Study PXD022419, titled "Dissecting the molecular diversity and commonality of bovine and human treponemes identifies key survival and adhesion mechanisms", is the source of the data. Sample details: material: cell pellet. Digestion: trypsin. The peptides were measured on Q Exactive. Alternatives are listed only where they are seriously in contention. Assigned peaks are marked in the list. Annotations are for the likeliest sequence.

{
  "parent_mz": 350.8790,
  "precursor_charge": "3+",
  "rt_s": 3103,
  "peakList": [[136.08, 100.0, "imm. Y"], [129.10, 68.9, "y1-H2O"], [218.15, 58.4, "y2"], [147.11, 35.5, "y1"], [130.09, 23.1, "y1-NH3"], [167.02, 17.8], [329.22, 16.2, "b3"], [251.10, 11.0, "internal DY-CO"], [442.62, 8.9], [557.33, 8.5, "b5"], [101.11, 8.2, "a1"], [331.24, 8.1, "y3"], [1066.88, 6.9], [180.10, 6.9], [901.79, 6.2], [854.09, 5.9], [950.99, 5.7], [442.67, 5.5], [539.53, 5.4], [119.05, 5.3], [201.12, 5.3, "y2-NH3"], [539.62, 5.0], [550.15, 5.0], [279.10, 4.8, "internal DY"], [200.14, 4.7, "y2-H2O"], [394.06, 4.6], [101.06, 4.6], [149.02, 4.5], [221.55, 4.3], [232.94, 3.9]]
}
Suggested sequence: KSLLDYIAK
Estimated probability: 99%
Modifications: none
Formula: C49H83N11O14
Calculated monoisotopic mass: 1049.6121 Da
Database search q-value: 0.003
Residues the ladder does not order: K1-L3, L4-D5